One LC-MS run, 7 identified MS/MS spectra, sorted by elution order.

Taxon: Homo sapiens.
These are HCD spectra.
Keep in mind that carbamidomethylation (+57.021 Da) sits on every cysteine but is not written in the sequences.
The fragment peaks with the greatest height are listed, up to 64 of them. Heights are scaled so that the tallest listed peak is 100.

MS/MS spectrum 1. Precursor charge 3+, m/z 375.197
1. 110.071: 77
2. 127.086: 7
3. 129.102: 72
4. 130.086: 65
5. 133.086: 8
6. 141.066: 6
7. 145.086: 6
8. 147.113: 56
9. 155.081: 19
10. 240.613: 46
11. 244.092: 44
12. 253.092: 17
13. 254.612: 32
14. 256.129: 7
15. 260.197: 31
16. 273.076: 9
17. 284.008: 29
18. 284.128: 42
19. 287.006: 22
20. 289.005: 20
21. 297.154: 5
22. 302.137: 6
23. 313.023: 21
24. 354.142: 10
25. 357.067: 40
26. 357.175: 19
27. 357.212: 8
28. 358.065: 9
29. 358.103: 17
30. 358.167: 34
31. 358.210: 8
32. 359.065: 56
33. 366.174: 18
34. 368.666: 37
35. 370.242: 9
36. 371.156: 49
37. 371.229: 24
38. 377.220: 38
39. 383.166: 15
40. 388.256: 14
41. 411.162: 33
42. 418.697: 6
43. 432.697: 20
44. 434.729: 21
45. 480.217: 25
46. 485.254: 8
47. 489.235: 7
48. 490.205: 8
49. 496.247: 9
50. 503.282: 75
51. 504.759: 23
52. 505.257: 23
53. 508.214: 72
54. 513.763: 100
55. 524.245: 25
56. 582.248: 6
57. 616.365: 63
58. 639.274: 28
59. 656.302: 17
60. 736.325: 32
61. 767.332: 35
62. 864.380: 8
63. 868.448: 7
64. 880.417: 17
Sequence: PGTDHIDQLK
Confidence: 0.99
Peak identities: y1 147.113, y2 260.197, y3 388.256, y4 503.282, y5 616.365, y6++ 377.220, y7 868.448, y7++ 434.729, y8++ 485.254, y9++ 513.763, b2 155.081, b3 256.129, b4 371.156, b5 508.214, b5++ 254.612, b7 736.325, b7++ 368.666, b8 864.380, b8++ 432.697, b9++ 489.235, y1-H2O 129.102, y1-NH3 130.086, y3-H2O 370.242, y3-NH3 371.229, y9-H2O++ 504.759, b5-H2O 490.205, a2 127.086, a5 480.217, internal DQ 244.092, internal DH 253.092, internal TDH 354.142, internal IDQ 357.175, internal DHI 366.174, internal GTDH 411.162, immonium H 110.071, y9-H2O++ isotope 505.257

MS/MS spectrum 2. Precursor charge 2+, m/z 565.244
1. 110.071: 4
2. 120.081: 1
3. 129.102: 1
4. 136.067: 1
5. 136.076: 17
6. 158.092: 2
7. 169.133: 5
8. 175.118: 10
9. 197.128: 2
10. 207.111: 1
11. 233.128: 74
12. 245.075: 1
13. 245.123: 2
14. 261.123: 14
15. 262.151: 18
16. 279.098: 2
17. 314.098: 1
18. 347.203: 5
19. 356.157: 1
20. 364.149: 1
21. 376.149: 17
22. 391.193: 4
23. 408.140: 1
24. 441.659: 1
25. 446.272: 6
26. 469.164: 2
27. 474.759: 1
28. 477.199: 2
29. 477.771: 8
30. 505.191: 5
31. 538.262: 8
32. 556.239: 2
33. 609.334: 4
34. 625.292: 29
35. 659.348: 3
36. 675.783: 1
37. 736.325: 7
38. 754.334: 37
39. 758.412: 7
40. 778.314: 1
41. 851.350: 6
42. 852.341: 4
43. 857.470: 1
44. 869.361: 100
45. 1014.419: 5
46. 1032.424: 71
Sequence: PYDQ(deam)SFESR
Confidence: 0.99
Peak identities: y1 175.118, y2 262.151, y3 391.193, y4 538.262, y5 625.292, y6 754.334, y7 869.361, y8 1032.424, b2 261.123, b3 376.149, b4 505.191, y1-NH3 158.092, y2-NH3 245.123, y6-H2O 736.325, y7-H2O 851.350, y7-NH3 852.341, y8-H2O 1014.419, a2 233.128, a4 477.199, precursor-H2O++ 556.239, internal DQ(deam) 245.075, internal YD 279.098, internal Q(deam)SF 364.149, internal YDQ(deam) 408.140, immonium F 120.081, immonium Y 136.076

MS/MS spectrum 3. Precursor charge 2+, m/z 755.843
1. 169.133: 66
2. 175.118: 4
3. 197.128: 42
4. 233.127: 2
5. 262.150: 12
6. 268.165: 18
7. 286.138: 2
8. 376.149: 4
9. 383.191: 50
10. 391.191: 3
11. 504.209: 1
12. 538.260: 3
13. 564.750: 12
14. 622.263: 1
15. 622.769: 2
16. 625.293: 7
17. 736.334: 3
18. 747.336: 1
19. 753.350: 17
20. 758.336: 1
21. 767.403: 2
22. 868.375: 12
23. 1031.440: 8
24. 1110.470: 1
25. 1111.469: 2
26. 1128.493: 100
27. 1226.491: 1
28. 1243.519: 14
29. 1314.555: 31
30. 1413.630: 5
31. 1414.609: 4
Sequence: PVADPYDQSFESR
Confidence: 0.99
Peak identities: y1 175.118, y2 262.150, y3 391.191, y4 538.260, y5 625.293, y6 753.350, y7 868.375, y8 1031.440, y9 1128.493, y9++ 564.750, y10 1243.519, y10++ 622.263, y11 1314.555, y12 1413.630, b2 197.128, b3 268.165, b4 383.191, b7 758.336, y9-NH3 1111.469, y10-NH3 1226.491, a2 169.133, precursor-NH3++ 747.336, internal VAD 286.138, internal DPY 376.149, internal PYDQ 504.209

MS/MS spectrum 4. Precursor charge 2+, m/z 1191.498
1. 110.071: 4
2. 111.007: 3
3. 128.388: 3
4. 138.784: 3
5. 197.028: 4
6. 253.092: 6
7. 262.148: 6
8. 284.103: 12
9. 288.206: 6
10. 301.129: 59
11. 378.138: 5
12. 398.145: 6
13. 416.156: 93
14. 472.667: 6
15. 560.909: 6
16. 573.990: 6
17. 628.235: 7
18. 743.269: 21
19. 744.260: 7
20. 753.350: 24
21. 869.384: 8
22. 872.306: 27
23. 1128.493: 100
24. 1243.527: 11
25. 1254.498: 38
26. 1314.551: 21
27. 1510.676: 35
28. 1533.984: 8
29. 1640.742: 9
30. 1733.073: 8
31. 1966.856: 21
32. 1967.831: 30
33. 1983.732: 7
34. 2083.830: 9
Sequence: YHDPDDEPVADPYDQSFESR
Confidence: 0.99
Peak identities: y2 262.148, y6 753.350, y9 1128.493, y10 1243.527, y11 1314.551, y13 1510.676, y17 1966.856, b2 301.129, b3 416.156, b5 628.235, b6 743.269, b7 872.306, b11 1254.498, b3-H2O 398.145, internal HD 253.092, immonium H 110.071

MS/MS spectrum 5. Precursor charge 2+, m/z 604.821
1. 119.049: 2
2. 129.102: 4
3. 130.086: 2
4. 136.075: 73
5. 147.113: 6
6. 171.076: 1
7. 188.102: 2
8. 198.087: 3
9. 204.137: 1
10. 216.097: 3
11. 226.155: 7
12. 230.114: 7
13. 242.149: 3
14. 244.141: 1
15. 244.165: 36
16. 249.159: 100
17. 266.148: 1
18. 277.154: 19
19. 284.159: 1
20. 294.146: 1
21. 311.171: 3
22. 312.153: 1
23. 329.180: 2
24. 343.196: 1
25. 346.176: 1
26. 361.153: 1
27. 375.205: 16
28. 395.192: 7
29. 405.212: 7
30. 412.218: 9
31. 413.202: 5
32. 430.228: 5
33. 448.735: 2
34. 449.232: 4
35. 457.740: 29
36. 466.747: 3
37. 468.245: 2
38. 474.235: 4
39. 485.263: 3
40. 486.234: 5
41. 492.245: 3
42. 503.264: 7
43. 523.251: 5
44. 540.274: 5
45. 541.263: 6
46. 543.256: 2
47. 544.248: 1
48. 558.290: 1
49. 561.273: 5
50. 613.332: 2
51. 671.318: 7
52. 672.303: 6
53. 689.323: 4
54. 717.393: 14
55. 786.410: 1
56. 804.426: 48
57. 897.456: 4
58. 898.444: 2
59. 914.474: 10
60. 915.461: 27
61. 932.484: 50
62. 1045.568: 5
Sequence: YIQSLTQMPK
Confidence: 0.99
Peak identities: y1 147.113, y2 244.165, y3 375.205, y4 503.264, y6 717.393, y7 804.426, y8 932.484, y8++ 466.747, y9 1045.568, b2 277.154, b3 405.212, b4 492.245, y1-H2O 129.102, y1-NH3 130.086, y2-H2O 226.155, y4-NH3 486.234, y5-NH3++ 294.146, y7-H2O 786.410, y8-H2O 914.474, y8-NH3 915.461, y8-H2O++ 457.740, b4-H2O 474.235, a2 249.159, internal QS-CO 188.102, internal QS-H2O 198.087, internal QS 216.097, internal TQ 230.114, internal IQ 242.149, internal IQS-H2O 311.171, internal IQS 329.180, internal LTQ 343.196, internal TQM 361.153, internal QSLT 430.228, immonium Y 136.075

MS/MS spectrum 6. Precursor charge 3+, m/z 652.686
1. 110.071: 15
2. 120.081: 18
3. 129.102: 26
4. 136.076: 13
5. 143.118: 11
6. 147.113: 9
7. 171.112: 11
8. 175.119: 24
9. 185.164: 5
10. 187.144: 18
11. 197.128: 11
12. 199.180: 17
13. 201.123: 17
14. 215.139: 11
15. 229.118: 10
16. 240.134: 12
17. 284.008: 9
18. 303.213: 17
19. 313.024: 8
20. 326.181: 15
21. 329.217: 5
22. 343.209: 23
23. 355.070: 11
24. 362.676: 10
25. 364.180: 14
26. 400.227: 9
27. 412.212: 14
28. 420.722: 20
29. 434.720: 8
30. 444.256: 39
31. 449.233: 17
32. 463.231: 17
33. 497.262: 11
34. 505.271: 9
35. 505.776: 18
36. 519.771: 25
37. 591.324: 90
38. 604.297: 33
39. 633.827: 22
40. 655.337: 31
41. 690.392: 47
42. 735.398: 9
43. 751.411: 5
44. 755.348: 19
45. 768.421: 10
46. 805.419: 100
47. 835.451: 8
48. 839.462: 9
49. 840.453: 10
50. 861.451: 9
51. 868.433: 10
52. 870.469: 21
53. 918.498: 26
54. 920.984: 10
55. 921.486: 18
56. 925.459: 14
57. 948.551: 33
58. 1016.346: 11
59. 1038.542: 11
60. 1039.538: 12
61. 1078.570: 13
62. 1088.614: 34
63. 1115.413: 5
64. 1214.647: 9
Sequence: M(ox)KHENVIGLLDVFTPAR
Confidence: 0.99
Peak identities: y1 175.119, y3 343.209, y4 444.256, y5 591.324, y6 690.392, y7 805.419, y8 918.498, y10 1088.614, b6 755.348, b7 868.433, b7++ 434.720, b8 925.459, b8++ 463.231, b9 1038.542, b9++ 519.771, b11++ 633.827, y3-NH3 326.181, b8-CH4SO 861.451, internal IG-CO 143.118, internal IG 171.112, internal LD-CO 201.123, internal LD 229.118, immonium H 110.071, immonium F 120.081, b9 isotope 1039.538

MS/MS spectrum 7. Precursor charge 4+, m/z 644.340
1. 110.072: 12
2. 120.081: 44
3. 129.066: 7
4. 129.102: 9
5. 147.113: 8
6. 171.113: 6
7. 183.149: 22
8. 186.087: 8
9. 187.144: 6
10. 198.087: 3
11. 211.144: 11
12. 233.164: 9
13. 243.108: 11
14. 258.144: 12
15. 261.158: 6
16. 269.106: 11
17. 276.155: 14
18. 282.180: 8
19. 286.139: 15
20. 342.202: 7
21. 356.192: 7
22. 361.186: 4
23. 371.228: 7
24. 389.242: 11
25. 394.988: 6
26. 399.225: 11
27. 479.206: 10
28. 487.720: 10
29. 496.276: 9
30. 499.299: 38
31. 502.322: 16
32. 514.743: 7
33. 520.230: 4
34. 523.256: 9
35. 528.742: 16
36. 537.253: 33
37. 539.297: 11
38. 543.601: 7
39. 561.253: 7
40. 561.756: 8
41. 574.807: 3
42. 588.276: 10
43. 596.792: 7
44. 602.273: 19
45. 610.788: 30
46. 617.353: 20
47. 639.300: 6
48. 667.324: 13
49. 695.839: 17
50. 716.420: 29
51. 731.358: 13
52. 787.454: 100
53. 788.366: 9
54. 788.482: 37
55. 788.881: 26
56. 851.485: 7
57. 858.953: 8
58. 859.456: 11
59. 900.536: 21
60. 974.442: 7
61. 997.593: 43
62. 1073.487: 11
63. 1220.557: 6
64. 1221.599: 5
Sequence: (ac)-MPKMNFANVFIGANPLAVDLLEK
Confidence: 0.90
Peak identities: y1 147.113, y2 276.155, y3 389.242, y4 502.322, y5 617.353, y6 716.420, y7 787.454, y8 900.536, y9 997.593, y9++ 499.299, y1-H2O 129.102, y2-H2O 258.144, y3-H2O 371.228, internal GAN 243.108, internal PLA 282.180, internal AVD 286.139, internal DLL 342.202, internal IGAN 356.192, internal NVF 361.186, internal LAVD 399.225, internal PLAVD 496.276, immonium F 120.081